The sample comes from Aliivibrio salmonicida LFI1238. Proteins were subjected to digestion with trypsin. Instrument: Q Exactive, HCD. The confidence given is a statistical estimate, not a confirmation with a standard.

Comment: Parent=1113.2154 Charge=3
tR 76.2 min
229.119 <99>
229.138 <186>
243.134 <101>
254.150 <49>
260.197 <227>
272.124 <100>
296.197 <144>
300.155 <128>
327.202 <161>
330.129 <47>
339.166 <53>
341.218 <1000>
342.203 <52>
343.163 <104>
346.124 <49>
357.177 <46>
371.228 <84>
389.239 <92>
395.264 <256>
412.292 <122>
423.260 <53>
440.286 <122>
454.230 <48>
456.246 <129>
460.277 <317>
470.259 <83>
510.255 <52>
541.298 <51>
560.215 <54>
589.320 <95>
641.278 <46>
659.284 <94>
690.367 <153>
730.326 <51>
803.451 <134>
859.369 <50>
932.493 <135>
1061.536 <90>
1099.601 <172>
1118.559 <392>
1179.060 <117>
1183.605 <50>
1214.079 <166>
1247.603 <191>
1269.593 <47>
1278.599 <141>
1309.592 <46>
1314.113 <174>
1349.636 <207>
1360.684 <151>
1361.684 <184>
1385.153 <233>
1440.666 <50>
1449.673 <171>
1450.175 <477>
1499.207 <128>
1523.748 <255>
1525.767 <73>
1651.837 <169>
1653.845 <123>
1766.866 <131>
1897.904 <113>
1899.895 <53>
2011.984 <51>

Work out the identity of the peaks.
229.119 [int. VE]; 243.134 [int. EL]; 260.197 [y2]; 272.124 [int. EAA]; 300.155 [int. VEA]; 327.202 [int. NLV]; 330.129 [int. EAE]; 341.218 [b3]; 342.203 [int. LVE]; 343.163 [int. EAAA]; 346.124 [int. SEE]; 371.228 [y3-H2O]; 389.239 [y3]; 412.292 [a4]; 423.260 [b4-NH3]; 440.286 [b4]; 456.246 [int. NLVE]; 460.277 [y4]; 589.320 [y5]; 690.367 [y6]; 803.451 [y7]; 932.493 [y8]; 1061.536 [y9]; 1118.559 [y10]; 1214.079 [y21^2+]; 1247.603 [y11]; 1269.593 [y22-H2O^2+]; 1278.599 [y22^2+]; 1314.113 [y23^2+]; 1349.636 [y24^2+]; 1360.684 [y12]; 1361.684 [y12 isotope]; 1385.153 [y25^2+]; 1440.666 [y26-H2O^2+]; 1449.673 [y26^2+]; 1450.175 [y26^2+ isotope]; 1499.207 [y27^2+]; 1523.748 [y13]; 1651.837 [y14]; 1766.866 [y15]; 1897.904 [y16]

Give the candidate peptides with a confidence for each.
* LNLVEAAAEASEELMDKYLEGEELTEAEIK (prob. 0.99)

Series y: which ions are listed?
y2, y3, y4, y5, y6, y7, y8, y9, y10, y11, y12, y13, y14, y15, y16, y21, y22, y23, y24, y25, y26 and y27.

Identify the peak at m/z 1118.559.
m/z 1118.559 is y10: the last 10 residues (GEELTEAEIK), charge 1+.

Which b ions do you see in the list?
b3 and b4.